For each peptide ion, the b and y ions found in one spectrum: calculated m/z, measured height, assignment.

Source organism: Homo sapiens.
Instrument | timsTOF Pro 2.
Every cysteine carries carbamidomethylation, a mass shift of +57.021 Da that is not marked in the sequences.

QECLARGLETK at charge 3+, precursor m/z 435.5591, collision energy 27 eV
248.160 27 y_2+
352.208 43 y_6++
387.727 52 y_7++
444.269 49 y_8++
490.287 24 y_4+
524.284 100 y_9++
529.258 33 b_9++
547.309 26 y_5+
579.782 49 b_10++
588.806 16 y_10++
703.410 43 y_6+
1057.510 20 b_9+

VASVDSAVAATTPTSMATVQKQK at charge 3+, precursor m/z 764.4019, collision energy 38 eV
531.325 40 y_4+
609.829 51 y_11++
731.441 75 y_6+
746.395 49 y_14++
781.914 58 y_15++
831.448 100 y_16++
910.483 51 y_18++
967.996 57 y_19++
1061.046 38 y_21++
1096.565 31 y_22++
1121.598 36 y_10+
1218.651 63 y_11+
1319.699 38 y_12+
1562.821 29 y_15+

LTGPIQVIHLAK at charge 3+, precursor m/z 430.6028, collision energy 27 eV
218.150 93 y_2+
369.213 61 b_4+
468.293 56 y_4+
509.824 80 y_9++
581.377 42 y_5+
680.445 35 y_6+
808.504 100 y_7+
921.588 28 y_8+
1018.641 52 y_9+

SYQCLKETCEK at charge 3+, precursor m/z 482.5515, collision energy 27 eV
276.155 35 y_2+
379.161 19 b_3+
397.689 47 y_6++
436.186 12 y_3+
454.231 47 y_7++
534.247 80 y_8++
537.234 84 y_4+
598.276 100 y_9++
666.276 47 y_5+
679.808 69 y_10++
794.371 28 y_6+
907.455 26 y_7+
1067.486 41 y_8+

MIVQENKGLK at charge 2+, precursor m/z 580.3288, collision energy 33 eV
245.132 60 b_2+
317.218 67 y_3+
344.200 50 b_3+
472.259 36 b_4+
559.356 75 y_5+
601.301 56 b_5+
688.399 68 y_6+
816.457 38 y_7+
900.461 49 b_8+
915.526 100 y_8+
1013.545 15 b_9+
1028.610 64 y_9+

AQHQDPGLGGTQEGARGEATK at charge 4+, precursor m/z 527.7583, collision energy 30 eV
319.198 36 y_3+
395.214 59 y_8++
424.206 49 b_8++
465.220 42 b_4+
505.262 33 y_5+
523.765 52 y_10++
580.247 52 b_5+
602.799 79 y_12++
631.310 100 y_13++
687.852 48 y_14++
716.363 4 y_15++
732.400 30 y_7+
734.322 28 b_7+
789.421 34 y_8+
847.406 54 b_8+
886.432 18 y_18++
918.464 25 y_9+

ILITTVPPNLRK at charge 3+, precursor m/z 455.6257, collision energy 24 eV
227.175 30 b_2+
362.727 70 y_6++
441.307 16 b_4+
462.785 14 y_8++
513.309 27 y_9++
530.341 19 y_4+
542.355 16 b_5+
569.851 23 y_10++
626.393 33 y_11++
627.394 20 y_5+
724.446 100 y_6+
823.515 32 y_7+
924.562 45 y_8+
1025.610 6 y_9+

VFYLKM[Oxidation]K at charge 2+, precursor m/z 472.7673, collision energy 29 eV
294.148 100 y_2+
410.207 63 b_3+
422.243 68 y_3+
535.327 41 y_4+
651.386 60 b_5+
698.391 83 y_5+
845.459 74 y_6+

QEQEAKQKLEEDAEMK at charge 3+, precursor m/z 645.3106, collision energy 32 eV
258.108 55 b_2+
278.153 63 y_2+
386.167 40 b_3+
421.704 56 b_7++
478.233 38 y_4+
485.751 75 b_8++
542.293 59 b_9++
546.766 62 y_9++
593.260 35 y_5+
606.815 94 b_10++
671.336 100 b_11++
674.842 46 y_11++
710.361 31 y_12++
714.342 39 b_6+
722.303 35 y_6+
728.849 62 b_12++
774.882 37 y_13++
828.889 81 b_14++
838.912 71 y_14++
842.400 70 b_7+
851.345 39 y_7+
903.433 51 y_15++
964.429 24 y_8+
1092.524 40 y_9+